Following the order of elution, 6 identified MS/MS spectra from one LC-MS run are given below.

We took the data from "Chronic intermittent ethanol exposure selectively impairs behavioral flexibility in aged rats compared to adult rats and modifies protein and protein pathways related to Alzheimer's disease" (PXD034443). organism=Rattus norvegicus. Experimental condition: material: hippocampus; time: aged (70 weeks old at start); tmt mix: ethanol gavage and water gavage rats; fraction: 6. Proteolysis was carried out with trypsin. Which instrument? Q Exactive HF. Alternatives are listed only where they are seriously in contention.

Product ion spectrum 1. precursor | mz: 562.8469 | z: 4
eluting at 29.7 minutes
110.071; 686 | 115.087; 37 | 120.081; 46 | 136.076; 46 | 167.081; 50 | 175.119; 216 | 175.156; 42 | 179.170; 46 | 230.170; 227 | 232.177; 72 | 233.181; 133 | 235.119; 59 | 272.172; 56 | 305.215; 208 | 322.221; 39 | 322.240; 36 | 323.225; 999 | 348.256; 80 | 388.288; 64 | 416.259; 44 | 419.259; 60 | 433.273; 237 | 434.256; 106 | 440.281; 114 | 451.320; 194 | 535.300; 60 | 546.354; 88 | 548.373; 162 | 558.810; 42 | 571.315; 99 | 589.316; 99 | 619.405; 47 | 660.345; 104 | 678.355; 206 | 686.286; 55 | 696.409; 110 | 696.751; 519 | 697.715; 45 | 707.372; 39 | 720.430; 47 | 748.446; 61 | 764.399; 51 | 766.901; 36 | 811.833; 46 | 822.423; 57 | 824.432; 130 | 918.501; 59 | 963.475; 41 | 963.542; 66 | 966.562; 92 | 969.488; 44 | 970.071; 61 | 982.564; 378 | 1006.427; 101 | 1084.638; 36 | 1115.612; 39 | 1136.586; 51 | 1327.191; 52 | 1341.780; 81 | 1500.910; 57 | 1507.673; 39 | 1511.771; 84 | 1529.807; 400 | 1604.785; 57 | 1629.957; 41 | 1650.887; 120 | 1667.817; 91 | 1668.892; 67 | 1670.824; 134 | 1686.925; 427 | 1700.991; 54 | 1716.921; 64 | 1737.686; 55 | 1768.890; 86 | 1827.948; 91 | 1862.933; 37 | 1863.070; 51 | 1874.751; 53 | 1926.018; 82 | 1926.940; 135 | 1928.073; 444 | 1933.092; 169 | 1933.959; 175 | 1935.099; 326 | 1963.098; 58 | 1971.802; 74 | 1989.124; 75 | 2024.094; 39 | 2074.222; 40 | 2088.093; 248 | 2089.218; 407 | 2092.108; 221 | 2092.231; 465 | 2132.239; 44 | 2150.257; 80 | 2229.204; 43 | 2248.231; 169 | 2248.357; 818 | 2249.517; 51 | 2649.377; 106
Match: [TMTpro]-ESK[TMTpro]K[TMTpro]DEAPK[TMTpro]
Est. probability: 0.90
Chemical formula: C75[13C]28H174N16[15N]8O29
Monoisotopic mass: 2247.3581 Da
Mass error: +0.2 ppm
Intensity explained: 13%
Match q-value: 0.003
Fragment matches: whole tag at 305.215 | b1 at 434.256 | y1 at 451.320 | y2 at 548.373 | y3 at 619.405 | y4 at 748.446 | b5 at 1500.910 | b6 at 1629.957 | b7 at 1700.991 | precursor at 2248.357

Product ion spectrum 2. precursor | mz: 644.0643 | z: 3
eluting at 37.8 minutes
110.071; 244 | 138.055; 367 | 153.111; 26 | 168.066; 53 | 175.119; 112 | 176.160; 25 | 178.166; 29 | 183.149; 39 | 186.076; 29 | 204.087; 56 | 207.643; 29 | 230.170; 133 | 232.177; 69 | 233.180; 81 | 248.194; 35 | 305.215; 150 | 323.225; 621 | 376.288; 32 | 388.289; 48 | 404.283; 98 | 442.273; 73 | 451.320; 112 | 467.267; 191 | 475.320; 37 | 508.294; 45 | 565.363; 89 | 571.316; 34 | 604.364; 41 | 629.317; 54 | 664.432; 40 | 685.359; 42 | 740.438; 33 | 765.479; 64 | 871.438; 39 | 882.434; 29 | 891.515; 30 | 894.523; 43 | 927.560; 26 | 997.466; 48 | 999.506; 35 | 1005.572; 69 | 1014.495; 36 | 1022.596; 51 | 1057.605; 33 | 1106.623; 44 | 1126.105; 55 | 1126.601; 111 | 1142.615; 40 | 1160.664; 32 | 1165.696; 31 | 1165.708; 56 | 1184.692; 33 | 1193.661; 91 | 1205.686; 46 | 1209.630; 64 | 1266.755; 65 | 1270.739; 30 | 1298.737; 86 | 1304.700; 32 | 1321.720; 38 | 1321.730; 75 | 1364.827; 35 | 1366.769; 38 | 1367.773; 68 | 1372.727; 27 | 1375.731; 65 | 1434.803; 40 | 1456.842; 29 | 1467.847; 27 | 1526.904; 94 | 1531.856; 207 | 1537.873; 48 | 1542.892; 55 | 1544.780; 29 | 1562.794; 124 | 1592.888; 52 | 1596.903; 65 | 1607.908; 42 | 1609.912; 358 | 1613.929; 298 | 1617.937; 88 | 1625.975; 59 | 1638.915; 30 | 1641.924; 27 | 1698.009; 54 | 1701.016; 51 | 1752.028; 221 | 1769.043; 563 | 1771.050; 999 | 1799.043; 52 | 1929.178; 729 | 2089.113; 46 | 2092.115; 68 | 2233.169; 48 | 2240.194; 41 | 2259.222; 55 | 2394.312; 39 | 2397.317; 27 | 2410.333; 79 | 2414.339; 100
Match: [TMTpro]-VAEK[TMTpro]ETVNK[TMTpro]
Est. probability: 0.90
Chemical formula: C67[13C]21H151N15[15N]6O25
Monoisotopic mass: 1929.1717 Da
Mass error: -0.3 ppm
Intensity explained: 10%
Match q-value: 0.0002
Fragment matches: whole tag at 305.215 | a1 at 376.288 | b1 at 404.283 | y1 at 451.320 | b2 at 475.320 | y2 at 565.363 | b3 at 604.364 | y3 at 664.432 | b8^2 at 740.438 | y4 at 765.479 | y5 at 894.523 | b5 at 1165.708 | b6 at 1266.755 | y8 at 1526.904

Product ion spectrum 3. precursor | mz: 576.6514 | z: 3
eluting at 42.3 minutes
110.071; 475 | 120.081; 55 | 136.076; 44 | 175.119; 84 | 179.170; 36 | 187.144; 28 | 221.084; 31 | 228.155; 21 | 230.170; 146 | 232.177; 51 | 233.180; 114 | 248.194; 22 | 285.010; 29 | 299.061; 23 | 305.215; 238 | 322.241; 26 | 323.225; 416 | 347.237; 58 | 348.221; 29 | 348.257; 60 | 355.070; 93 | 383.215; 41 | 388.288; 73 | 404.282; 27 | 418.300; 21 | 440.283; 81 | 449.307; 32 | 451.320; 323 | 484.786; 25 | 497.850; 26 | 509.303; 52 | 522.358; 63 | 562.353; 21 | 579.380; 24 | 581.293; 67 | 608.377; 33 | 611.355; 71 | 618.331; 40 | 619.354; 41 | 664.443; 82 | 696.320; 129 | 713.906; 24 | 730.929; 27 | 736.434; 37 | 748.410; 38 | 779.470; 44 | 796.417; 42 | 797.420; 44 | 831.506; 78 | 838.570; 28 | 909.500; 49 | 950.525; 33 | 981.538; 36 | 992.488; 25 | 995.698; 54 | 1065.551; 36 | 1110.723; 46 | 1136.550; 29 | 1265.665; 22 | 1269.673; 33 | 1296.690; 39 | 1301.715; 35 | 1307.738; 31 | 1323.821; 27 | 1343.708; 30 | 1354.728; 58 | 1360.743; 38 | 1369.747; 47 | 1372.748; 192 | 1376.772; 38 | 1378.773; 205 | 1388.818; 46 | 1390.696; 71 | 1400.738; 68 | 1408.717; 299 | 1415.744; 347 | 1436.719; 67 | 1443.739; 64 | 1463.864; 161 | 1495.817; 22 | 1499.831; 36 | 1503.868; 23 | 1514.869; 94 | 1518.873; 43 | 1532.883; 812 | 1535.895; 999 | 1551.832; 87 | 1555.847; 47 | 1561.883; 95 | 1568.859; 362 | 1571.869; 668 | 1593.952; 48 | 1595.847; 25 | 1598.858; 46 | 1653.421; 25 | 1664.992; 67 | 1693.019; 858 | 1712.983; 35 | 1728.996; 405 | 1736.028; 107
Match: [TMTpro]-VGDYGLAHC[Carbamidomethyl]K[TMTpro]
Est. probability: 0.90
Chemical formula: C64[13C]14H124N16[15N]4O21S
Monoisotopic mass: 1726.9322 Da
Mass error: +0.1 ppm
Intensity explained: 12%
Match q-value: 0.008
Fragment matches: imm. H at 110.071 | imm. Y at 136.076 | whole tag at 305.215 | b1 at 404.282 | y1 at 451.320 | y2 at 611.355 | y3 at 748.410 | b5 at 796.417 | b6 at 909.500

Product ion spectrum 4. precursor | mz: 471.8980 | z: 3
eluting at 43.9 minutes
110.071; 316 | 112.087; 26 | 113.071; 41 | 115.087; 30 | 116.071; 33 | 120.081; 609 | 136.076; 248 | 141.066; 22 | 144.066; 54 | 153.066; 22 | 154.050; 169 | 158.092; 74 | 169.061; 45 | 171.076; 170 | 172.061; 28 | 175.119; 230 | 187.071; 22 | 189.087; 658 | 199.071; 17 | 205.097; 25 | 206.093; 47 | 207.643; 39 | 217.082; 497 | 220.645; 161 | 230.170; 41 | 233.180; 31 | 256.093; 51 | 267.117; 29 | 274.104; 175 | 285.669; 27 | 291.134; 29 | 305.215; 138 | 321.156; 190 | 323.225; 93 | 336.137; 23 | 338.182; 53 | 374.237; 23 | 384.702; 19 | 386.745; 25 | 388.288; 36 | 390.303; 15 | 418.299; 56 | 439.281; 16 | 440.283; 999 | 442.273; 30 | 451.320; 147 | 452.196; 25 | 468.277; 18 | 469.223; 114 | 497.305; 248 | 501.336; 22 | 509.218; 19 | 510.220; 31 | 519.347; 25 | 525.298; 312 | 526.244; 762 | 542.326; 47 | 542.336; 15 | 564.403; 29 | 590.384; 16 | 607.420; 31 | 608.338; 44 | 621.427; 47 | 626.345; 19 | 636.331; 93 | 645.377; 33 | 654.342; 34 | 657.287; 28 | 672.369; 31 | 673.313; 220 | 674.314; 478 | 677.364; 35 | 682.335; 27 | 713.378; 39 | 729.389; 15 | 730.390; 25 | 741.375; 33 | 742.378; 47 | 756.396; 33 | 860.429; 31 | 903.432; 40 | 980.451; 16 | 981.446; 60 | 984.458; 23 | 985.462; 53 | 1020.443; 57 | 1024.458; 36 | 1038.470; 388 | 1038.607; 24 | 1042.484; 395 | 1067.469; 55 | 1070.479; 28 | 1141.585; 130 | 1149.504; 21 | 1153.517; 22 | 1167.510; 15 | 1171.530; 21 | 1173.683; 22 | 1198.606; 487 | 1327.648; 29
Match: [TMTpro]-SEGYFGMYR
Est. probability: 0.98
Chemical formula: C58[13C]7H93N13[15N]2O18S
Monoisotopic mass: 1412.6719 Da
Mass error: +0.2 ppm
Intensity explained: 26%
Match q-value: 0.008
Fragment matches: imm. R-17 at 112.087 | imm. F at 120.081 | imm. Y at 136.076 | y1-17 at 158.092 | y1 at 175.119 | whole tag at 305.215 | y2-17 at 321.156 | internal-FGM at 336.137 | y2 at 338.182 | y3-17 at 452.196 | y3 at 469.223 | y4-17 at 509.218 | y4 at 526.244 | y5 at 673.313 | a4 at 713.378 | b4 at 741.375

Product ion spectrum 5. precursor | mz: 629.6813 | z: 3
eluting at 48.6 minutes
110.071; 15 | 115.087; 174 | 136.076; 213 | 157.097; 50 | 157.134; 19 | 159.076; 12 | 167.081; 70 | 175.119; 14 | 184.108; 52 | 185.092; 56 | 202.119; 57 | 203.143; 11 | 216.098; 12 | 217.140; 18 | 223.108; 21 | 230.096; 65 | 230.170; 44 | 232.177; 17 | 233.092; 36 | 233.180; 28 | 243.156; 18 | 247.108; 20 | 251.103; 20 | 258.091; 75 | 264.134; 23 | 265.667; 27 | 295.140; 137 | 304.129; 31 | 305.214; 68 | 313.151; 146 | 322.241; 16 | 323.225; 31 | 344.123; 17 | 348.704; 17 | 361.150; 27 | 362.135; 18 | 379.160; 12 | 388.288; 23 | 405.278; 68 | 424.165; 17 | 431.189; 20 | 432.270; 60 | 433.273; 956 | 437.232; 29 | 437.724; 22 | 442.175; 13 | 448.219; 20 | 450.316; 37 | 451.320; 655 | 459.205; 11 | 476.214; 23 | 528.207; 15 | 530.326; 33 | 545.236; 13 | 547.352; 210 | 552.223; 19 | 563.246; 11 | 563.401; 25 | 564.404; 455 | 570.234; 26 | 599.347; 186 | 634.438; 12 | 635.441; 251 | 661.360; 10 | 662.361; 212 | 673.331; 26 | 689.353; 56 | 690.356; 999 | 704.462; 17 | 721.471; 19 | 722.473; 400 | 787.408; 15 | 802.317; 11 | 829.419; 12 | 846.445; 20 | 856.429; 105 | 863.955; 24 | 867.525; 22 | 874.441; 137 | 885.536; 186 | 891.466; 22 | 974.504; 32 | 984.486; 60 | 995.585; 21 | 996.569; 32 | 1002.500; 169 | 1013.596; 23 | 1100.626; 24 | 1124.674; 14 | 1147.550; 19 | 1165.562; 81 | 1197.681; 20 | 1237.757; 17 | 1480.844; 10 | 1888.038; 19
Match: [TMTpro]-QPC[Carbamidomethyl]PSQYSAIK[TMTpro]
Est. probability: 0.99
Chemical formula: C71[13C]14H137N17[15N]4O24S
Monoisotopic mass: 1886.0217 Da
Mass error: +0.2 ppm
Intensity explained: 82%
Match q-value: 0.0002
Fragment matches: imm. Y at 136.076 | internal-PS-28 at 157.097 | internal-SA at 159.076 | internal-PS-18 at 167.081 | internal-PS at 185.092 | internal-SQ at 216.098 | internal-YS-28 at 223.108 | internal-PC[Carbamidomethyl]-28 at 230.096 | internal-YS-18 at 233.092 | internal-YS at 251.103 | internal-PC[Carbamidomethyl] at 258.091 | internal-PSQ-18 at 295.140 | whole tag at 305.214 | internal-PSQ at 313.151 | internal-SQY-18 at 361.150 | internal-SQY at 379.160 | a1 at 405.278 | b1 at 433.273 | internal-PC[Carbamidomethyl]PS at 442.175 | y1 at 451.320 | internal-PSQY at 476.214 | b2 at 530.326 | internal-PSQYS at 563.246 | y2 at 564.404 | internal-PC[Carbamidomethyl]PSQ at 570.234 | y8^2 at 599.347 | y3 at 635.441 | a3 at 662.361 | b3-17 at 673.331 | b3 at 690.356 | y4-18 at 704.462 | y4 at 722.473 | b4 at 787.408 | a5 at 846.445 | b5-18 at 856.429 | y5-18 at 867.525 | b5 at 874.441 | y5 at 885.536 | a6 at 974.504 | b6-18 at 984.486 | y6-18 at 995.585 | y6-17 at 996.569 | b6 at 1002.500 | y6 at 1013.596 | y7 at 1100.626 | b7-18 at 1147.550 | b7 at 1165.562 | y8 at 1197.681

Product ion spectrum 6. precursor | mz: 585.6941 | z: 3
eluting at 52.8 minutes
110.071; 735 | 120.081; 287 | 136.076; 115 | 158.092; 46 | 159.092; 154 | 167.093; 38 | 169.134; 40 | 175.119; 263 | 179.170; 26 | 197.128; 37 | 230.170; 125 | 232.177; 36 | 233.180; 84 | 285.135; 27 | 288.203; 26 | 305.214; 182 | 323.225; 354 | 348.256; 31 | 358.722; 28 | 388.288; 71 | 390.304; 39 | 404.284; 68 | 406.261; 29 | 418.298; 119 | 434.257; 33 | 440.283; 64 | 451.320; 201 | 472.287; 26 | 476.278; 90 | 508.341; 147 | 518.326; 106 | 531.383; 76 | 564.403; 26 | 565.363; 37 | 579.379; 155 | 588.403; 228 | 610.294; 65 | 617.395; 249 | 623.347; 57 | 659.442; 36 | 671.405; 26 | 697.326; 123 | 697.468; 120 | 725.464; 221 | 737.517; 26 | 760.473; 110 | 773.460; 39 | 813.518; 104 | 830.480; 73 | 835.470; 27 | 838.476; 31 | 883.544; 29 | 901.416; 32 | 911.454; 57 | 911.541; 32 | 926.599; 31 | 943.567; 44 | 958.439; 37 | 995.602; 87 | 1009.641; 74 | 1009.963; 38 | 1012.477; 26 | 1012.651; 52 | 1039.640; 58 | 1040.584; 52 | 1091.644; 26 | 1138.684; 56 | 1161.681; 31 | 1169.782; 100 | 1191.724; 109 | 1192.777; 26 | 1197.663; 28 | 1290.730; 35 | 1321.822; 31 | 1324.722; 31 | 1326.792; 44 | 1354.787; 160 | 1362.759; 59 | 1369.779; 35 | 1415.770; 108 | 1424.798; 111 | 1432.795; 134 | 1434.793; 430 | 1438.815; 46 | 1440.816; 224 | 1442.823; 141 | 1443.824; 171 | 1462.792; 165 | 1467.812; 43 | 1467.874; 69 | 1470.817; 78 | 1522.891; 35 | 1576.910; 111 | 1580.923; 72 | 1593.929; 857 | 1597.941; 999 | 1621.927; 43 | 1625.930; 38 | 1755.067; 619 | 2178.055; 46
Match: [TMTpro]-EEK[TMTpro]PVYILR
Est. probability: 0.90
Chemical formula: C69[13C]14H137N15[15N]4O21
Monoisotopic mass: 1754.0588 Da
Mass error: +1.0 ppm
Intensity explained: 17%
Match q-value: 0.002
Fragment matches: imm. Y at 136.076 | y1-17 at 158.092 | y1 at 175.119 | y2 at 288.203 | whole tag at 305.214 | a1 at 406.261 | b1 at 434.257 | y6 at 760.473 | b3 at 995.602 | b5 at 1191.724 | y7 at 1192.777 | y8 at 1321.822 | a6 at 1326.792 | b6 at 1354.787 | b7 at 1467.874 | precursor at 1755.067